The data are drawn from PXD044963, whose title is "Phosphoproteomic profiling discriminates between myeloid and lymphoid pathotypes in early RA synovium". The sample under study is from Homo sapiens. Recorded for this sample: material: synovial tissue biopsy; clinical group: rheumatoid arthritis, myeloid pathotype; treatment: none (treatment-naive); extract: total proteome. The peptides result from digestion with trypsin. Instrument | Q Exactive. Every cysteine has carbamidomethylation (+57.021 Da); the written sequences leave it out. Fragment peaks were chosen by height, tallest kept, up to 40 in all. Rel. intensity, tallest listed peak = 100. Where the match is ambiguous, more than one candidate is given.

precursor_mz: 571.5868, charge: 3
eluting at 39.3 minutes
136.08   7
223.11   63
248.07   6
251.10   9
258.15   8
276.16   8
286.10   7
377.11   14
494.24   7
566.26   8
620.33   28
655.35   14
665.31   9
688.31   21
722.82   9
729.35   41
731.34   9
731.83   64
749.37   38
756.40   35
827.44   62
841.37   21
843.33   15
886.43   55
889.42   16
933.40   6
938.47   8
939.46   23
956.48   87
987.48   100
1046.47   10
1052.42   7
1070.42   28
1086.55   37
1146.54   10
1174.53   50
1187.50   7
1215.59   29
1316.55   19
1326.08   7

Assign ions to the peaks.
immonium Y: 136.08
a(2): 223.11
SC internal: 248.07
b(2): 251.10
y(2)-H2O: 258.15
y(2): 276.16
SCQ[+0.9840] internal: 377.11
y(9)++: 494.24
y(6): 620.33
y(12)++: 688.31
y(13)-H2O++: 722.82
y(13)++: 731.83
y(7): 749.37
y(8): 886.43
y(9): 987.48
y(10): 1086.55
y(11): 1215.59

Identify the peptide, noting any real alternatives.
* SYSCQ[+0.9840]VTHEGSTVEK, probability 99%

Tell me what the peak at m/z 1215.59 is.
m/z 1215.59, ion y(11), the last 11 residues (QVTHEGSTVEK), charge 1+.